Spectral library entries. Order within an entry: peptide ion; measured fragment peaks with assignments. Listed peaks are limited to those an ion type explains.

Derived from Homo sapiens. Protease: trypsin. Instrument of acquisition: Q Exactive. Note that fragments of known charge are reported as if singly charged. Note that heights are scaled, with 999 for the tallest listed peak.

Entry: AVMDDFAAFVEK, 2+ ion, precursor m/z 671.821
m/z 102.055, intensità 43 imm. E
m/z 104.053, intensità 547 imm. M
m/z 120.081, intensità 173 imm. F
m/z 129.102, intensità 63 y1-H2O
m/z 130.087, intensità 35 y1-NH3
m/z 143.118, intensità 999 a2
m/z 147.113, intensità 59 y1
m/z 171.112, intensità 378 b2
m/z 247.075, intensità 39 int. MD
m/z 362.100, intensità 49 int. MDD
m/z 375.223, intensità 38 y3
m/z 405.172, intensità 36 int. DFAA
m/z 522.289, intensità 41 y4
m/z 593.326, intensità 54 y5
m/z 1041.479, intensità 62 y9
m/z 1172.520, intensità 43 y10
Probability correct: 99%